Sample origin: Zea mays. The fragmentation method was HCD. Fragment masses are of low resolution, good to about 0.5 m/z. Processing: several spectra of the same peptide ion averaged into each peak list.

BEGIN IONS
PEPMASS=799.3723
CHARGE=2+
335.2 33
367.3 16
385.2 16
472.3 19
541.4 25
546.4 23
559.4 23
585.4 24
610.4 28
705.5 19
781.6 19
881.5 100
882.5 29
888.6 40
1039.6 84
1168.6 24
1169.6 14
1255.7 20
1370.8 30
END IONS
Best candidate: LNDSESAIASM[+15.9949]QTSK
Confidence: 0.99
Alternatives: n/a
Share of listed intensity explained: 70% | Backbone bonds with an ion: 7 of 14 | Order not shown by the fragments: L1-N2, S6-A7, I8-S10, M11-Q12, T13-K15
What each peak is: y3+ (335.2), y5+ (610.4), y8+ (881.5), y10+ (1039.6), y11+ (1168.6), y12+ (1255.7), y13+ (1370.8), b5+ (559.4), b5-H2O+ (541.4), y8+ M+1 (882.5), y11+ M+1 (1169.6)